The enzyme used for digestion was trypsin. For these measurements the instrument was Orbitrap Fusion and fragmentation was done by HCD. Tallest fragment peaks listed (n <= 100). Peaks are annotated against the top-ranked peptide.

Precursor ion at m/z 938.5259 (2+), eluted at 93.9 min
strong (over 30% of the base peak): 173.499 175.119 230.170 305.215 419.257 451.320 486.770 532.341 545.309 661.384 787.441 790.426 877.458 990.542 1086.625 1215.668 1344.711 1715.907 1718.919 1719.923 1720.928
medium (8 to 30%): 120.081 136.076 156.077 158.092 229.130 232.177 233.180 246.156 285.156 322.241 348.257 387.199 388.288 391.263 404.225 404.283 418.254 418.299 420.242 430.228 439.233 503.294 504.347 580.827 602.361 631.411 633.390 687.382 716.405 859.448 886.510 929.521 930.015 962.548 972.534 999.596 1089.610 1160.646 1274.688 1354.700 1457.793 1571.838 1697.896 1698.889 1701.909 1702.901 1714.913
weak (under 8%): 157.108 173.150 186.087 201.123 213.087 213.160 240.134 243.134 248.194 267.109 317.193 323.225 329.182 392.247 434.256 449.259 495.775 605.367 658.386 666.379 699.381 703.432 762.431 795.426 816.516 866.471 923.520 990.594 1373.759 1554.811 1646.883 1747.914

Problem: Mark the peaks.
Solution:
y1-H2O: 157.11
y1-NH3: 158.09
y1: 175.12
int(AN): 186.09
int(SI): 201.12
int(IV): 213.16
y2-NH3: 229.13
int(IE): 243.13
y2: 246.16
int(VAN): 285.16
tag ion: 305.22
y3: 317.19
int(VSAA): 329.18
y4-NH3: 387.20
a1: 391.26
y4: 404.23
b1: 419.26
y5: 503.29
a2: 504.35
b2: 532.34
y6: 602.36
a3: 633.39
b3: 661.38
y7-NH3: 699.38
y7: 716.41
a4: 762.43
y8: 787.44
b4: 790.43
b5-H2O: 859.45
b5: 877.46
y9: 886.51
p-H2O 2+: 929.52
p-NH3 2+: 930.02
a6: 962.55
b6-H2O: 972.53
b6: 990.54
y10: 999.60
y11: 1086.63
b7: 1089.61
b8: 1160.65
y12: 1215.67
b9: 1274.69
y13: 1344.71
b10: 1373.76
y14: 1457.79

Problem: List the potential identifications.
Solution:
1. (tmtpro)-NIEESIVANVVSAAR	almost certain, 99%

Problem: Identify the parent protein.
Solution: Synaptopodin-2 (Synpo2, D4A702), residues 1150 to 1164.

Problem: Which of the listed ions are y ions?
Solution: y1, y2, y3, y4, y5, y6, y7, y8, y9, y10, y11, y12, y13 and y14.

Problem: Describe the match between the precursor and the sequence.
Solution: A theoretical m/z of 938.5266 puts the error at -0.7 ppm.

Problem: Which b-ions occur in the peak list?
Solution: b1, b2, b3, b4, b5, b6, b7, b8, b9 and b10.